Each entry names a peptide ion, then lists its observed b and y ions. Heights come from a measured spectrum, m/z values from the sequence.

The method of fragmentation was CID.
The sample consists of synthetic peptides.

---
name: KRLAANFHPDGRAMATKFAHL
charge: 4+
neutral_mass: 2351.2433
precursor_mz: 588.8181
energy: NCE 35
data:
  707.867: 100  # y13++
  469.770: 48  # b8++
  741.057: 31  # b20+++
  659.340: 30  # y12++
  601.827: 29  # y11++
  575.809: 25  # b10++
  742.057: 20  # y20+++
  695.371: 20  # b19+++
  818.928: 13  # b15++
  801.473: 11  # b7
  517.933: 9  # y14+++
  518.296: 9  # b9++
  654.405: 8  # b6
  573.316: 8  # y10++
  690.023: 7  # y19+++
  566.956: 6  # y15+++
  522.609: 6  # b14+++
  472.247: 6  # y13+++
  776.396: 5  # y14++
  269.161: 5  # y2
  671.692: 4  # b18+++
  540.362: 4  # b5
  628.649: 4  # y17+++
  622.669: 4  # b17+++
  652.328: 3  # y18+++
  938.532: 3  # b8
  787.446: 3  # y7
  401.240: 3  # b7++
  401.554: 3  # y11+++
  487.266: 3  # y4
  783.410: 2  # b14++
  285.203: 2  # b2
  495.265: 2  # y9++
  459.747: 2  # y8++
  716.409: 2  # y6
  340.198: 2  # y3
  682.371: 2  # b12++
  267.829: 1  # b7+++
  615.361: 1  # y5
  604.970: 1  # y16+++
  394.227: 1  # y7++
  330.513: 1  # y9+++
  918.487: 1  # y8
  398.287: 1  # b3
  869.452: 1  # b16++
  244.137: 1  # y4++
  989.524: 1  # y9
  384.209: 1  # b10+++
  358.708: 1  # y6++
  933.499: 1  # b17++
  235.166: 1  # b4++
  263.154: 1  # y7+++
  1150.612: 1  # b10
  308.184: 1  # y5++
  403.216: 1  # b11+++
  1042.552: 1  # b19++
  218.806: 1  # b6+++
  906.952: 1  # y16++
  180.792: 1  # b5+++
  942.470: 1  # y17++
  205.792: 1  # y5+++
  345.866: 1  # b9+++
  1034.531: 1  # y19++
  1317.673: 1  # y12
  327.706: 1  # b6++
  1035.585: 1  # b9

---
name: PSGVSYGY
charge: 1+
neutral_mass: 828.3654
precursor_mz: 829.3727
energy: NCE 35
data:
  341.182: 100  # b4
  591.277: 100  # b6
  428.214: 74  # b5
  648.299: 62  # b7
  489.198: 35  # y4
  645.288: 28  # y6
  402.166: 21  # y3
  732.320: 19  # y7
  588.266: 10  # y5
  242.114: 10  # b3
  239.103: 5  # y2

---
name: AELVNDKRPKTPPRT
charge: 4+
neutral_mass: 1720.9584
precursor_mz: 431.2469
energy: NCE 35
data:
  507.967: 100  # y13+++
  550.981: 14  # y14+++
  470.272: 12  # y4
  201.087: 7  # b2
  576.330: 7  # b10++
  360.893: 3  # y9+++
  418.238: 3  # b11+++
  373.219: 2  # y3
  540.835: 1  # y9++
  235.640: 1  # y4++
  286.164: 1  # y5++
  642.309: 1  # b6
  655.370: 1  # y11++
  314.171: 1  # b3
  437.249: 1  # y11+++
  527.282: 1  # b5
  571.320: 1  # y5
  626.854: 1  # b11++
  384.556: 1  # b10+++
  399.235: 1  # y10+++
  413.239: 1  # b4
  476.788: 1  # y8++
  704.905: 1  # y12++
  598.349: 1  # y10++
  534.974: 1  # b14+++
  187.113: 1  # y3++
  318.194: 1  # y8+++
  699.415: 1  # y6
  276.167: 1  # y2
  796.468: 1  # y7
  761.447: 1  # y13++
  512.283: 1  # b9++
  926.505: 1  # b8
  309.507: 1  # b8+++
  341.858: 1  # b9+++

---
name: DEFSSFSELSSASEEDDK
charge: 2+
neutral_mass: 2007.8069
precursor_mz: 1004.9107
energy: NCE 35
data:
  967.385: 100  # y9
  722.284: 78  # y6
  722.310: 78  # y13++
  880.353: 55  # y8
  1296.544: 54  # y12
  793.321: 48  # y7
  1080.469: 41  # y10
  1042.436: 40  # b9
  882.876: 35  # y16++
  929.352: 32  # b8
  1129.468: 31  # b10
  1209.512: 29  # y11
  1287.538: 20  # b12
  1443.612: 20  # y13
  947.397: 19  # y17++
  506.209: 17  # y4
  809.342: 15  # y15++
  635.252: 15  # y5
  1216.500: 15  # b11
  713.278: 14  # b6
  800.310: 13  # b7
  1530.644: 13  # y14
  1632.655: 9  # b15
  566.209: 8  # b5
  1862.709: 7  # b17
  377.167: 7  # y3
  1747.682: 7  # b16
  479.177: 6  # b4
  1503.612: 3  # b14
  765.826: 3  # y14++
  392.145: 3  # b3
  648.776: 3  # y12++
  605.260: 2  # y11++
  484.196: 2  # y9++
  540.738: 2  # y10++
  1764.745: 1  # y16